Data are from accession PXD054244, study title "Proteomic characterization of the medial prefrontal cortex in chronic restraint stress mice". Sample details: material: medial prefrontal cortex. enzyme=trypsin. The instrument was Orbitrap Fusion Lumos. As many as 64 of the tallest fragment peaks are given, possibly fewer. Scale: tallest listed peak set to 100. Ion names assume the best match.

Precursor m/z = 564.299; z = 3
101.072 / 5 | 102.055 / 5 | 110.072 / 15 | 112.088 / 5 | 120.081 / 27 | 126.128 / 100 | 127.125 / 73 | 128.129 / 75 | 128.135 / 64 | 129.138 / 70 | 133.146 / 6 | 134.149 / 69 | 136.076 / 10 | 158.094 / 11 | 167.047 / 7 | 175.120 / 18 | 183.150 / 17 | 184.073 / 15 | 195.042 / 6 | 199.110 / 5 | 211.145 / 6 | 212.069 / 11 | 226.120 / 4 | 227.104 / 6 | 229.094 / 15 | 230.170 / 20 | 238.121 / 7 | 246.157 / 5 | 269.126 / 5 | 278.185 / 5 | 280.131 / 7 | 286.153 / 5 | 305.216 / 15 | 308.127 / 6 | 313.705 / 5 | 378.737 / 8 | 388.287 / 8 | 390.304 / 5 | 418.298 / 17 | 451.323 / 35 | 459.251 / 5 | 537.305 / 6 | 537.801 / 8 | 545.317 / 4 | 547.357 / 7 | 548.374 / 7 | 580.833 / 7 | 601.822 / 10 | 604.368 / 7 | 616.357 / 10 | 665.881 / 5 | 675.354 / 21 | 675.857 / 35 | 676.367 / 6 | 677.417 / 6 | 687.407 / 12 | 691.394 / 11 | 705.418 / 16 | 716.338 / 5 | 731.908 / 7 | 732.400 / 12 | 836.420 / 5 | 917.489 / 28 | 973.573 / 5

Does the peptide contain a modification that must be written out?
No, nothing to report.

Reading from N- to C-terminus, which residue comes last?
R = arginine.

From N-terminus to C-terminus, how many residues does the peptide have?
Residue count: 14.

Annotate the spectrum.
m/z 917.489: y8
m/z 120.081: imm F
m/z 675.354: y11²⁺
m/z 175.120: y1
m/z 229.094: b2
m/z 691.394: y6
m/z 212.069: b2-NH3
m/z 158.094: y1-NH3
m/z 601.822: y10²⁺
m/z 731.908: y12²⁺
m/z 537.305: y9²⁺
m/z 246.157: y2
m/z 102.055: imm E
m/z 112.088: imm R-NH3
m/z 459.251: y8²⁺
m/z 101.072: imm Q

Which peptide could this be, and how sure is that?
- NNLFERPEGFLQAR	almost certain

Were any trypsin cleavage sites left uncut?
No.

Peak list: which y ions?
y1, y2, y6, y8, y9, y10, y11 and y12.